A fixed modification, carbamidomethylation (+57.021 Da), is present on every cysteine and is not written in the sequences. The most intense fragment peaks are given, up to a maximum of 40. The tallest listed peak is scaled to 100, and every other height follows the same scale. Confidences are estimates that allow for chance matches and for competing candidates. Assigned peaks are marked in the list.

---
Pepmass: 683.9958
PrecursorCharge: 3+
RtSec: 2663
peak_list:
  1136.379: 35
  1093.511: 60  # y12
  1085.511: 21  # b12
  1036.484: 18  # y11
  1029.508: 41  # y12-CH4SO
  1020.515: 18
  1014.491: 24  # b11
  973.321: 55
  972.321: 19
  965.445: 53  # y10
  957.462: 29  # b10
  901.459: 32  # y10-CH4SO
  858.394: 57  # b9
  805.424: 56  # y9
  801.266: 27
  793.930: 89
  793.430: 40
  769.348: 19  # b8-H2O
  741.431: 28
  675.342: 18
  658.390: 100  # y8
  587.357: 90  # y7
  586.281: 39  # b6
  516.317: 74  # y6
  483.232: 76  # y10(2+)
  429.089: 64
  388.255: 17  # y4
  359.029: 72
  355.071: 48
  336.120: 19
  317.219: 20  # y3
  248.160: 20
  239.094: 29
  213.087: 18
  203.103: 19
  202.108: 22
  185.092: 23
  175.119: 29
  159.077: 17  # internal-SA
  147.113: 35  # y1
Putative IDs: {"GKDDAVNSAVGACM[+15.9949]AAGAAGLK": "99%"}
Elemental formula: C82H140N26O31S2
Theoretical neutral mass: 2048.9619 Da
Precursor mass error: +1.8 ppm
Protein: Mitochondrial import inner membrane translocase subunit TIM22 (TIM22, D7FZK2)
Taxon: Ectocarpus siliculosus
Observed mass: 2048.966 Da
Order not fixed by the main ion series: G1-V6, N7-A9, G17-A18, G20-L21

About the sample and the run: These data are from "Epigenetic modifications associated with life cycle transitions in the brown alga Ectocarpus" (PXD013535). The sample originates from Ectocarpus siliculosus. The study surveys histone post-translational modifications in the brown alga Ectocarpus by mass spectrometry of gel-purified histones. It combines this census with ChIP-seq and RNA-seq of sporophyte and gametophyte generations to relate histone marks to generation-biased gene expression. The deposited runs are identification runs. Sample conditions: strain: Ec32; material: histones from isolated nuclei; extract: acid-extracted histones, SDS-PAGE gel band, protease digest. Digestion was done with trypsin. Instrument: Q Exactive HF-X, HCD.